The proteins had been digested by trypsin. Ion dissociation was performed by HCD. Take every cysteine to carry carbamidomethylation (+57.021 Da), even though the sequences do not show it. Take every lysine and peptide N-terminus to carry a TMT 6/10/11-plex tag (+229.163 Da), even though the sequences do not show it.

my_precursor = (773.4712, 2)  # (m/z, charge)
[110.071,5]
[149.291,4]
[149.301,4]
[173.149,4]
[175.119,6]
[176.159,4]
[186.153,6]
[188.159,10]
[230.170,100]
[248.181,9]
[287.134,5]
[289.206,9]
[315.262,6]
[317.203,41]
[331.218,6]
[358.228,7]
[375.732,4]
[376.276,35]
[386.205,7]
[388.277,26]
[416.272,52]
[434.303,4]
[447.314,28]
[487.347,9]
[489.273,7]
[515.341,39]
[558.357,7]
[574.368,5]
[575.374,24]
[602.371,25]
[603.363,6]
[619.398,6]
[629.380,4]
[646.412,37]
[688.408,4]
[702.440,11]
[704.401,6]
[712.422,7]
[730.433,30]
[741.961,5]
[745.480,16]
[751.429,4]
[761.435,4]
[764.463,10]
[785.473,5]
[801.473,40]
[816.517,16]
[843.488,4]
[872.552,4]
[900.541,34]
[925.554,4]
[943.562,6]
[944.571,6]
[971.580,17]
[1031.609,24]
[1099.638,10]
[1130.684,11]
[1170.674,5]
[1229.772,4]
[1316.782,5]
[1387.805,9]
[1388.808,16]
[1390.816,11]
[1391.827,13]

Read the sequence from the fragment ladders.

Given a precursor m/z of 773.4712 and a charge of 2+, the neutral mass equals 1544.928 Da.

y ladder, read from the C-terminal end, beginning with water plus a proton (19.018):
y1 376.276: +357.258 = K(+229.16)
y2 447.314: +71.038 = A
y3 575.374: +128.060 = Q
y4 646.412: +71.038 = A
y5 745.480: +99.068 = V
y6 816.517: +71.037 = A
y7 944.571: +128.054 = Q
y8 1031.609: +87.038 = S
y9 1130.684: +99.075 = V
Step from the last y ion to MH+: 415.25 = a gap (could be W, or S + V, after taking off the terminal +229.16, in either order)

The b series goes from the N-terminus, and its starting value is a proton (1.007):
b1 317.203: +316.196 = S with the terminal +229.16
b2 416.272: +99.069 = V
b3 515.341: +99.069 = V
b4 602.371: +87.030 = S
b5 730.433: +128.062 = Q
b6 801.473: +71.040 = A
b7 900.541: +99.068 = V
b8 971.580: +71.039 = A
b9 1099.638: +128.058 = Q
b10 1170.674: +71.036 = A
What remains between the final b ion and the whole peptide (MH+, less water)? 357.25 = K(+229.16)

Peptide matched to the spectrum: SVVSQAVAQAK, computed mass 1544.929 Da.

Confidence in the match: 99%
Matched peaks:
376.276: y1
447.314: y2
575.374: y3
646.412: y4
745.480: y5
816.517: y6
944.571: y7
1031.609: y8
1130.684: y9
317.203: b1
416.272: b2
515.341: b3
602.371: b4
730.433: b5
801.473: b6
900.541: b7
971.580: b8
1099.638: b9
1170.674: b10
629.380: y4-NH3
712.422: b5-H2O
289.206: a1
388.277: a2
487.347: a3
702.440: a5
764.463: p-H2O++
287.134: SQA internal
386.205: VSQA internal
230.170: whole tag